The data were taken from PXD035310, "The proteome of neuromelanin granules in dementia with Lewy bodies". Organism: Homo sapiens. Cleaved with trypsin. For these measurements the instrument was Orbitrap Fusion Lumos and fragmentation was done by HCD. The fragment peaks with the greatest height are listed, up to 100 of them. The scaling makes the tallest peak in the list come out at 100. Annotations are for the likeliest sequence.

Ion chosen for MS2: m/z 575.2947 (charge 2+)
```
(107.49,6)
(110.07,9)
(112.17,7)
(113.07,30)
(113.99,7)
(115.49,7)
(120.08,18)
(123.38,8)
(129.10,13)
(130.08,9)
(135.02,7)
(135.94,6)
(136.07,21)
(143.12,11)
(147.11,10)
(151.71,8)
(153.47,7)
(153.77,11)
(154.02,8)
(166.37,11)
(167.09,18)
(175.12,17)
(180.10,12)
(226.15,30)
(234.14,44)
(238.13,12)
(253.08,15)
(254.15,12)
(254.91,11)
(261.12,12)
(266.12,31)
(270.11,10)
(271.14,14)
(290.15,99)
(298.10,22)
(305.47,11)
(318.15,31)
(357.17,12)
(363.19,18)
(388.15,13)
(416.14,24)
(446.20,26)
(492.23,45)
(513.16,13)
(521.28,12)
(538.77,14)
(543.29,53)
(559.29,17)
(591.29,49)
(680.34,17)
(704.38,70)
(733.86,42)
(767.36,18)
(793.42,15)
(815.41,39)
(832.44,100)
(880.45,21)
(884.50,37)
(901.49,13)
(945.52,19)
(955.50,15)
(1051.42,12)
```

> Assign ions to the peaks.
147.11 -> y1 +K, 234.14 -> y2 +S, 363.19 -> y3 +E, 492.23 -> y4 +E, 591.29 -> y5 +V, 704.38 -> y6 +L, 832.44 -> y7 +Q, 945.52 -> y8 +L, 318.15 -> b2 +(cam)-M(ox)L, 446.20 -> b3 +Q, 559.29 -> b4 +L, 129.10 -> y1-H2O, 130.08 -> y1-NH3, 815.41 -> y7-NH3, 254.15 -> b2-CH4SO, 290.15 -> a2, 543.29 -> prec-CH4SO 2+

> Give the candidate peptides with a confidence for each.
(cam)-M(ox)LQLVEESK [0.90]